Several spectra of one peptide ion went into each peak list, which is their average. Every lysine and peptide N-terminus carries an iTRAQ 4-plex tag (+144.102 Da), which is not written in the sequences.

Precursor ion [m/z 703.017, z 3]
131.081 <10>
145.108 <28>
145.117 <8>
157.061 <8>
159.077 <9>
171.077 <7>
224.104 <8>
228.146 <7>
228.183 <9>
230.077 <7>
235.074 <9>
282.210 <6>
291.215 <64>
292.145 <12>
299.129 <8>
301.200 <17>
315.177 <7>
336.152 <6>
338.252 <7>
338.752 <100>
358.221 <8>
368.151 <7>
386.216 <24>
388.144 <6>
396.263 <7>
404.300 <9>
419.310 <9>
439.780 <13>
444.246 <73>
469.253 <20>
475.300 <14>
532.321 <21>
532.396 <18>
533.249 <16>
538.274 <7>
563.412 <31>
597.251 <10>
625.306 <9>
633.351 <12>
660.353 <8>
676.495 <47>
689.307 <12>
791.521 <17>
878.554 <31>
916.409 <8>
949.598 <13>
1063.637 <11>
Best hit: M[Oxidation]SAM[Oxidation]SSASDNASDLKK (0.99)
PTMs: oxidation on M1 and oxidation on M4 | Backbone bonds with an ion: 10 of 15 | Source protein: ATP synthase gamma chain 1, chloroplastic (ATPC1, Q01908) | Position in protein: 329-344 | Residues whose order the peaks leave open: S2-M4, S5-A7, S8-D9
Annotated peaks:
338.752  y3 2+
291.215  y1
676.495  y3
563.412  y2
878.554  y5
145.108  tag ion
386.216  b3-CH4SO
532.321  y7 2+
791.521  y4
533.249  b4-CH4SO
475.300  y6 2+
439.780  y5 2+
949.598  y6
292.145  b1
633.351  y9 2+
1063.637  y7
597.251  b4
131.081  int. SA-CO
235.074  int. M[Oxidation]S
159.077  int. SA
660.353  y10-NH3 2+
396.263  y4 2+
230.077  int. DN
315.177  b2-CH4SO
282.210  y2 2+
388.144  int. ASDN

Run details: The sample analysed here came from Arabidopsis thaliana. Fragmented using HCD.